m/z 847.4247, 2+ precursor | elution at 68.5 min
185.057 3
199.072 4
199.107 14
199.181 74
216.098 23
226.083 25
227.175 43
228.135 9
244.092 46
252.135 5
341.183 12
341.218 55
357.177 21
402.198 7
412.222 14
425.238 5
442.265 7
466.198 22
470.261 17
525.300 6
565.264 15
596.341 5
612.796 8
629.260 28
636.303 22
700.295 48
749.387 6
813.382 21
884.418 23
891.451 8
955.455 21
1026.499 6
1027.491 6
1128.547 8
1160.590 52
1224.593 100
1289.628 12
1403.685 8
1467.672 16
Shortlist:
1. IINEPTAAAIAYGM(+15.99)DK [toss-up]
2. IINEPTAAALAYGM(+15.99)DK [toss-up]
The sequence fits with Ile and with Leu.
Annotated peaks, assuming the first:
199.107,internal PT
199.181,a2+
216.098,internal NE-CO
226.083,internal NE-H2O
227.175,b2+
228.135,internal IN
244.092,internal NE
341.183,internal PTAA
341.218,b3+
357.177,internal INE
402.198,y4-CH4SO+
412.222,internal PTAAA
442.265,a4+
466.198,y4+
470.261,b4+
525.300,internal PTAAAI
565.264,y5-CH4SO+
612.796,y12++
629.260,y5+
636.303,y6-CH4SO+
700.295,y6+
749.387,y7-CH4SO+
813.382,y7+
884.418,y8+
891.451,y9-CH4SO+
955.455,y9+
1026.499,y10+
1160.590,y12-CH4SO+
1224.593,y12+
1403.685,y14-CH4SO+
1467.672,y14+

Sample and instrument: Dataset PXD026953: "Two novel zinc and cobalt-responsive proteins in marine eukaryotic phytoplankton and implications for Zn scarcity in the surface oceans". Log-phase biomass pooled from duplicate cultures; SDS/HEPES lysis, DTT/iodoacetamide, magnetic bead (SP3-like) cleanup, overnight trypsin digestion; reverse-phase LC-MS/MS on a Q Exactive, technical triplicate injections, spectral counting. Sample conditions: organism: Thalassiosira pseudonana; strain: CCMP1335; material: whole cells; treatment: cobalt added (no zinc); time: log phase; medium: EDTA-buffered trace metal seawater medium. The protease used was trypsin. The measurements were made on Q Exactive.